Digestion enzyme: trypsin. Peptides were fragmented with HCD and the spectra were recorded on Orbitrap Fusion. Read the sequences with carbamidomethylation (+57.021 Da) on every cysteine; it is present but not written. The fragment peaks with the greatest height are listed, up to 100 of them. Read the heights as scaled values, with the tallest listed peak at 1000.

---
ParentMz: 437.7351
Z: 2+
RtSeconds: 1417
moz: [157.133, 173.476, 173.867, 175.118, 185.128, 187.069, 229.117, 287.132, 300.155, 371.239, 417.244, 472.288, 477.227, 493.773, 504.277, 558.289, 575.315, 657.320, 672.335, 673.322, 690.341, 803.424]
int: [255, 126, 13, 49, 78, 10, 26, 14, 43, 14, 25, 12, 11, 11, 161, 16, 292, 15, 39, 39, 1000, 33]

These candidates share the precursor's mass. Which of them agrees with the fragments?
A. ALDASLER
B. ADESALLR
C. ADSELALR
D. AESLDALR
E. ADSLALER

A fits best. Matched b and y ion counts: 8 for A, 3 for B, 3 for C, 2 for D and 4 for E.

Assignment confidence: 99%
Annotated peaks:
  157.133 a2
  175.118 y1
  185.128 b2
  187.069 int DA
  229.117 int LD
  287.132 y2-NH3
  300.155 b3
  417.244 y3
  504.277 y4
  558.289 y5-NH3
  575.315 y5
  672.335 y6-H2O
  690.341 y6
  803.424 y7